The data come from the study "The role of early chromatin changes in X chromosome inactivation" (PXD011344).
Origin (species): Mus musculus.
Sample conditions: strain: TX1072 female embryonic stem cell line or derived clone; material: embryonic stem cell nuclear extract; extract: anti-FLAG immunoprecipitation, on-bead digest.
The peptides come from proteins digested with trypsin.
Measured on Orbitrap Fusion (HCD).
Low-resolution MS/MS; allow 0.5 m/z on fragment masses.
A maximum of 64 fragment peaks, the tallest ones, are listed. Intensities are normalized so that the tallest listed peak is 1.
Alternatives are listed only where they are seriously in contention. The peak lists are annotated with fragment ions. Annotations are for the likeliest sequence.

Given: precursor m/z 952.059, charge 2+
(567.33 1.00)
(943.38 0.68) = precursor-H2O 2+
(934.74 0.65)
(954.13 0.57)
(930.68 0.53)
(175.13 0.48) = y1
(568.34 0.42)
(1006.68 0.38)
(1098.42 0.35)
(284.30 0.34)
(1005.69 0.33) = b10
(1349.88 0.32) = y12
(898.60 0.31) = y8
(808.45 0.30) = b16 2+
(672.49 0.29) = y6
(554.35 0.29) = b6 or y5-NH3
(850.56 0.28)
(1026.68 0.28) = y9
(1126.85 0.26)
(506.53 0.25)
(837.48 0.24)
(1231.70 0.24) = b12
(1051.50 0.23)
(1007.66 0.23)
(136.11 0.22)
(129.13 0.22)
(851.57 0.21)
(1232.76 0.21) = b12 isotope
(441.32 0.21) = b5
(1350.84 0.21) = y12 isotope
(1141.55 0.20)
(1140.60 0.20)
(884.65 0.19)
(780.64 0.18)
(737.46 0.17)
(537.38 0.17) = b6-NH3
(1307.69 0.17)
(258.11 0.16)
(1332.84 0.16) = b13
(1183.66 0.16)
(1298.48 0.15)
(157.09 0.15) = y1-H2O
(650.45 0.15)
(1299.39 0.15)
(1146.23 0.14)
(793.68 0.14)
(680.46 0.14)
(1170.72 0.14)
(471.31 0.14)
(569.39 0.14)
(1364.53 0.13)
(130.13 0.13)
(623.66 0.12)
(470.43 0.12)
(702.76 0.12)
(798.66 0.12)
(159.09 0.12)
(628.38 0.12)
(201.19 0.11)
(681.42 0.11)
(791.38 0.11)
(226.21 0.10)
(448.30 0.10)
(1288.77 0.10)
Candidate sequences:
  GGGLRLPLLQPETPVSLR (0.90)
Explained intensity: 30%
Backbone bonds with an ion: 8 of 17
Organism: Mus musculus